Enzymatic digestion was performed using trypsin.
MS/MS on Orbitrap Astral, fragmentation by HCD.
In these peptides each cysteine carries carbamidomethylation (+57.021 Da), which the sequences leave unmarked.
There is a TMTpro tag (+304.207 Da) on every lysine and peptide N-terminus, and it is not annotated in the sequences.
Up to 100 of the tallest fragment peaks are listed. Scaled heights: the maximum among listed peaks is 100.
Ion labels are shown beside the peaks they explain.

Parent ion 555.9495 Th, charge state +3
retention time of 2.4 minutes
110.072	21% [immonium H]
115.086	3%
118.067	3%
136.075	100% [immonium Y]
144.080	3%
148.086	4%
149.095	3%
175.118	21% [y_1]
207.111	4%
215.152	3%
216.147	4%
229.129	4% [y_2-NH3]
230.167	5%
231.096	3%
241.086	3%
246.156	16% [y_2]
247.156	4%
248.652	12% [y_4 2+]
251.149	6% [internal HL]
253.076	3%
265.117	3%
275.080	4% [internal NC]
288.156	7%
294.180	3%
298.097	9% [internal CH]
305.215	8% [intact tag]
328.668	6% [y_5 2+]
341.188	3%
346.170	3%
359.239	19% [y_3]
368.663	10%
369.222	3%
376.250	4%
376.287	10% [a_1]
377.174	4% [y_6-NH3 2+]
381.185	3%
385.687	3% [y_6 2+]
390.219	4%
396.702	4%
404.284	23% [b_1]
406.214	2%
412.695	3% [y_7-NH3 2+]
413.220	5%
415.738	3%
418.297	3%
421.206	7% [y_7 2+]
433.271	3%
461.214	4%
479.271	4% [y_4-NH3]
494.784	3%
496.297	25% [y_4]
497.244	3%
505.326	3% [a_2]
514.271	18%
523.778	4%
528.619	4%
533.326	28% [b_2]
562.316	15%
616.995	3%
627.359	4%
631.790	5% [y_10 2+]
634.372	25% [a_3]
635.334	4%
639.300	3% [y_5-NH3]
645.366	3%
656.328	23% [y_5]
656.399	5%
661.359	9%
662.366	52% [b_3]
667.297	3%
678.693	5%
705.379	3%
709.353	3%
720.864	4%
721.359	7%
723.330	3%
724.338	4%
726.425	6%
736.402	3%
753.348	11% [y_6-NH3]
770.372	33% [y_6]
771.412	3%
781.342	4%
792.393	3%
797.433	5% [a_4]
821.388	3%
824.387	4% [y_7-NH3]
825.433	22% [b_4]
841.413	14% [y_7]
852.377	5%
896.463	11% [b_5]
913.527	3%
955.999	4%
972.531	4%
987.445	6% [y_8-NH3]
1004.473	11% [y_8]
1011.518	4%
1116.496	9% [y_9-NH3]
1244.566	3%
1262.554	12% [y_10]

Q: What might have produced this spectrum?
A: VEEYANCHLAR
Estimated probability: 99%